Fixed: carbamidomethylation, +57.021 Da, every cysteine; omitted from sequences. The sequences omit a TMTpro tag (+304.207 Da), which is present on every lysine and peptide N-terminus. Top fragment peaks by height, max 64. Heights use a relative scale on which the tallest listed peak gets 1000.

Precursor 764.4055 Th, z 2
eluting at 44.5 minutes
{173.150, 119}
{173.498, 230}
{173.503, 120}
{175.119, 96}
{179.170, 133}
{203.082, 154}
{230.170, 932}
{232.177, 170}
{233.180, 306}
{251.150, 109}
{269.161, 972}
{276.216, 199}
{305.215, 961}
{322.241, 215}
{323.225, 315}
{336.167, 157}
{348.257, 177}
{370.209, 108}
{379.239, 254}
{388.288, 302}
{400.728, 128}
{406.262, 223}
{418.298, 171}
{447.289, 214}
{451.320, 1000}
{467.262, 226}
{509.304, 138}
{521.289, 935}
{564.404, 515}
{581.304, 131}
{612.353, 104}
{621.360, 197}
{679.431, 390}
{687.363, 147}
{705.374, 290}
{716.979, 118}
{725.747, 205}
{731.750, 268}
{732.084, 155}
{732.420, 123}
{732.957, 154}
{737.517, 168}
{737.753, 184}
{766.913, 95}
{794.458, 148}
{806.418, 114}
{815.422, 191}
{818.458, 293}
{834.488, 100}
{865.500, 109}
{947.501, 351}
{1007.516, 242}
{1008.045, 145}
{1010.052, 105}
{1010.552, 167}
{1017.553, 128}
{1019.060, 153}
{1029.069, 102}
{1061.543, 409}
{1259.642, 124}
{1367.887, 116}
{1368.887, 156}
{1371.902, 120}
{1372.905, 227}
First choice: TDPSLENPTHL 99%
PTMs: only the fixed ones | Elemental formula: C60[13C]7H107N15[15N]2O23 | Bond coverage: 8 of 10 | Protein match: Frizzled-9 (Fzd9, Q8K4C8) | Residues: 582-592 | Protein's organism: Rattus norvegicus | Stretches of unproven order: P3-S4, H10-L11
Labelled peaks: {"269.161": "y2", "370.209": "y3", "467.262": "y4", "581.304": "y5", "1007.516": "y9", "406.262": "b1", "521.289": "b2", "705.374": "b4", "818.458": "b5", "947.501": "b6", "1061.543": "b7", "1259.642": "b9", "251.150": "y2-18", "687.363": "b4-18", "336.167": "internal-PTH", "305.215": "whole tag"}

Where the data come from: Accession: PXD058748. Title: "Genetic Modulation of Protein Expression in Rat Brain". Sample origin: Rattus norvegicus. The sample: material: whole brain. The protein sample was treated with trypsin for digestion. Fragmentation: HCD; instrument: Orbitrap Fusion.